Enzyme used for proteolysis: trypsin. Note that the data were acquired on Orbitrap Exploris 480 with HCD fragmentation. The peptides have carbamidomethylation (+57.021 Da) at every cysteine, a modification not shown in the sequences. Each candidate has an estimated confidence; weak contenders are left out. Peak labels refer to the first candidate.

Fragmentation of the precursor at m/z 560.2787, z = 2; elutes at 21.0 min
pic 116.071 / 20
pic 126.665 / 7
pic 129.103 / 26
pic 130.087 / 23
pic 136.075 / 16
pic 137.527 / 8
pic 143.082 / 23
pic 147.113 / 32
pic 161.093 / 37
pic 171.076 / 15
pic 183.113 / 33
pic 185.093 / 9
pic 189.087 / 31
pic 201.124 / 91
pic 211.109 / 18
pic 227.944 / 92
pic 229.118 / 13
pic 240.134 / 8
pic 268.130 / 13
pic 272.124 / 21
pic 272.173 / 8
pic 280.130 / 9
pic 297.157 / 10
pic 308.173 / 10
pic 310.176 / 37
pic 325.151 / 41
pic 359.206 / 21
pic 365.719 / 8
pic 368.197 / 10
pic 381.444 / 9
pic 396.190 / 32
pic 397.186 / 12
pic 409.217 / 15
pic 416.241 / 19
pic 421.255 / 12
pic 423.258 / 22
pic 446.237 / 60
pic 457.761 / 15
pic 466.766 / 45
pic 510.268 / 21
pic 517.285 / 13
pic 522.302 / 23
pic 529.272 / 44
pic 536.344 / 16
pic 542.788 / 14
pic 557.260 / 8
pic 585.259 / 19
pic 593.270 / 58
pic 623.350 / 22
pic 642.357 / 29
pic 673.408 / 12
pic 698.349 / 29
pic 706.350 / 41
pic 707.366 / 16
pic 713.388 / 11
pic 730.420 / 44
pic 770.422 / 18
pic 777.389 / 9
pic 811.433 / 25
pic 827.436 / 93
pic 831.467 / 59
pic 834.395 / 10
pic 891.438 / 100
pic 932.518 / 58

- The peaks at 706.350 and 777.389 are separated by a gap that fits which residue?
  With a residue mass of 71.037, alanine (A) matches the gap of 71.039.

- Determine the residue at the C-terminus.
  Arginine (R)

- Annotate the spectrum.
  359.206	y3 +PSR
446.237	y4 +S
593.270	y5 +M[Oxidation]
706.350	y6 +L
777.389	y7 +A
891.438	y9 +GG
229.118	b2 +EV
529.272	y5-CH4SO
642.357	y6-CH4SO
713.388	y7-CH4SO
827.436	y9-CH4SO
211.109	b2-H2O
268.130	b3-H2O
325.151	b4-H2O
396.190	b5-H2O
201.124	a2
272.124	internal SPS

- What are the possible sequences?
  EVGGALM[Oxidation]SPSR (prob. 0.99)